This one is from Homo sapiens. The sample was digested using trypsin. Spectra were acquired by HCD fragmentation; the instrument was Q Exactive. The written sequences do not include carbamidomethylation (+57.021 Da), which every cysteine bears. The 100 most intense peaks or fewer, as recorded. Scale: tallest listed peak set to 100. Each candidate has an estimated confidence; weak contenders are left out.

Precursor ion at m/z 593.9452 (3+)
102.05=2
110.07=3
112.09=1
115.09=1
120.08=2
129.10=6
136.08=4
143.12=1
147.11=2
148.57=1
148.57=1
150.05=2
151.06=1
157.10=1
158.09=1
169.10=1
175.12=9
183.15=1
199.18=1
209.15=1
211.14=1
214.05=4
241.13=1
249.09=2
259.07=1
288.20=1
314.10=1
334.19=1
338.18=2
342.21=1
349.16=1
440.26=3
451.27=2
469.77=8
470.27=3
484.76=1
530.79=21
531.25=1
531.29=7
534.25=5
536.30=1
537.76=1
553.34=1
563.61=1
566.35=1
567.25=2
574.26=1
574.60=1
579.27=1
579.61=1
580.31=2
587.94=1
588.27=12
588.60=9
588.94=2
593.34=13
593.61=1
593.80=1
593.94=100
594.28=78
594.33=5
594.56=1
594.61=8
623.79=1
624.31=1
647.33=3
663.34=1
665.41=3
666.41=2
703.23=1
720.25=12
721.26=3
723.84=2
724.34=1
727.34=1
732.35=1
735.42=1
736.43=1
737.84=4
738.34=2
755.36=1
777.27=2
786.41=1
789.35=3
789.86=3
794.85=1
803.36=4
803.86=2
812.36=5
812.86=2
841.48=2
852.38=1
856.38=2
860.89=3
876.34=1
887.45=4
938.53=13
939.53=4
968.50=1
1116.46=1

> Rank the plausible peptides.
* RCCQDGVTRLPMMR - 0.99

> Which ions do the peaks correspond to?
| m/z | ion |
|---|---|
| 112.09 | immonium R-NH3 |
| 129.10 | GV-CO internal |
| 157.10 | GV internal |
| 158.09 | y1-NH3 |
| 175.12 | y1 |
| 183.15 | LP-CO internal |
| 211.14 | LP internal |
| 530.79 | y9++ |
| 531.29 | y9++ M+1 |
| 534.25 | y4 |
| 567.25 | b9++ |
| 587.94 | parent-H2O+++ |
| 588.27 | parent-NH3+++ |
| 588.60 | parent-NH3+++ M+1 |
| 588.94 | parent-NH3+++ M+2 |
| 593.94 | parent+++ |
| 594.28 | parent+++ M+1 |
| 594.61 | parent+++ M+2 |
| 623.79 | b10++ |
| 647.33 | y5 |
| 703.23 | b5-NH3 |
| 720.25 | b5 |
| 721.26 | b5 M+1 |
| 723.84 | y12-NH3++ |
| 724.34 | y12-NH3++ M+1 |
| 732.35 | y12++ |
| 737.84 | b12++ |
| 738.34 | b12++ M+1 |
| 777.27 | b6 |
| 786.41 | y6-NH3 |
| 794.85 | b13-NH3++ |
| 803.36 | b13++ |
| 803.86 | b13++ M+1 |
| 812.36 | y13++ |
| 812.86 | y13++ M+1 |
| 876.34 | b7 |
| 887.45 | y7-NH3 |
| 1116.46 | b9-NH3 |